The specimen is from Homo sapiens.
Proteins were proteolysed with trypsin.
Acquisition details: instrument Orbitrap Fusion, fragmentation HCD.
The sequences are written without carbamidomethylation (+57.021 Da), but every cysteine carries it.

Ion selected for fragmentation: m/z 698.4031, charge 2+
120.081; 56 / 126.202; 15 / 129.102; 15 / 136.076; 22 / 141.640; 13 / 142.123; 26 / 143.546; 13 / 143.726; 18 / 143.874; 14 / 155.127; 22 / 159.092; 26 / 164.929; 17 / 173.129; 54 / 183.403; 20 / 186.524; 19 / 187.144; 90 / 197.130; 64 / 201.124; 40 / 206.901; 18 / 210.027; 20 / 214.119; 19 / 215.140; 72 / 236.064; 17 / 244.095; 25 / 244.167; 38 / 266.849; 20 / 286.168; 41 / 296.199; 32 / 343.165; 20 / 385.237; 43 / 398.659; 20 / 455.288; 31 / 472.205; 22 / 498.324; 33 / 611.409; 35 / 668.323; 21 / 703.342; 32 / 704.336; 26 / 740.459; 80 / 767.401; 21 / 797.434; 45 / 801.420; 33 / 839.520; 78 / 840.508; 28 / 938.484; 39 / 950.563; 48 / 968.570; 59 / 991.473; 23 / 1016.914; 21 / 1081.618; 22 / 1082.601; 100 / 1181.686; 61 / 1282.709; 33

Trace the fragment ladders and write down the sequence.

The precursor sits at m/z 698.4031 with charge 2+, so the neutral mass is 1394.792 Da.

Reading the y ions from the C-terminus, with water plus a proton (19.018) as the start:
y1 155.127: +136.109 = K(+8.01)
y2 286.168: +131.041 = M
y3 385.237: +99.069 = V
y4 498.324: +113.087 = L/I
y5 611.409: +113.085 = L/I
y6 740.459: +129.050 = E
y7 839.520: +99.061 = V
y8 968.570: +129.050 = E
y9 1082.601: +114.031 = N
y10 1181.686: +99.085 = V
Last y ion to MH+: 214.11 = a gap that could be D + V, or L/I + T

That gives [214.11]VNEVELLVMK(+8); these steps do not settle the rest. Read L as L or I.

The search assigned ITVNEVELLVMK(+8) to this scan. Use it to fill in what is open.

Gap 214.11 -> IT (214.132)
The peptide's calculated mass is 1394.793 Da.

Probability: 0.99
What each peak is: 155.127 is y1; 173.129 is int TV-CO; 187.144 is a2; 197.130 is b2-H2O; 201.124 is int TV; 214.119 is int VN; 215.140 is b2; 244.095 is int NE; 286.168 is y2; 296.199 is b3-H2O; 343.165 is int VNE; 385.237 is y3; 455.288 is int VELL; 472.205 is int NEVE; 498.324 is y4; 611.409 is y5; 740.459 is y6; 767.401 is b7-H2O; 839.520 is y7; 950.563 is y8-H2O; 968.570 is y8; 1082.601 is y9; 1181.686 is y10; 1282.709 is y11